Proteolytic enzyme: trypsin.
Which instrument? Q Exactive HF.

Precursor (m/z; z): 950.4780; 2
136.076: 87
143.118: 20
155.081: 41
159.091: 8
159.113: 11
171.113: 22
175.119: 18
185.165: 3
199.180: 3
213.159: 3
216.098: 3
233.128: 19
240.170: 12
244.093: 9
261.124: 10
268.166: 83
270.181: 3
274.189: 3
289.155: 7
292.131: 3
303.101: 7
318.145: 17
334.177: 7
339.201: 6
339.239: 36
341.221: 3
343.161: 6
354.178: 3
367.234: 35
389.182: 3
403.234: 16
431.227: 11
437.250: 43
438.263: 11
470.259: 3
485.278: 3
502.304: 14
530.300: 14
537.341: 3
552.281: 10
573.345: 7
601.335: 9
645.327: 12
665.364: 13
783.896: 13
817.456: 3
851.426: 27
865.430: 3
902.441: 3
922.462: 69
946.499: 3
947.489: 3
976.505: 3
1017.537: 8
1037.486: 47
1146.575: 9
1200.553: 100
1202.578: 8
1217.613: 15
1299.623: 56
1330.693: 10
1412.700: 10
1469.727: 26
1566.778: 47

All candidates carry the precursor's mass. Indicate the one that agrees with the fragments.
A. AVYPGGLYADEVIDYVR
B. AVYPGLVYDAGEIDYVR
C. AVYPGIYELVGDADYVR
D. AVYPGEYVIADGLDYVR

B (AVYPGLVYDAGEIDYVR). b and y ions with a match: 13 for A, 19 for B, 14 for C and 13 for D.

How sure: confident
Annotated peaks: y10 at 1200.553, imm(Y) at 136.076, int. PGL at 268.166, y8 at 922.462, y11 at 1299.623, y9 at 1037.486, y14 at 1566.778, y3 at 437.250, int. PG at 155.081, int. PGLV at 367.234, y7 at 851.426, y13 at 1469.727, b2 at 171.113, a2 at 143.118, int. YP-CO at 233.128, y1 at 175.119, int. YPG at 318.145, a4 at 403.234, int. PGLVY at 530.300, y14++ at 783.896, y5 at 665.364, int. PGLVYD at 645.327, b4 at 431.227, int. YP at 261.124, y12 at 1412.700, y4 at 552.281, b6 at 601.335, int. DAG at 244.093, b3 at 334.177, y2 at 274.189, y15++ at 865.430, int. GLV at 270.181, int. LV-CO at 185.165, int. LV at 213.159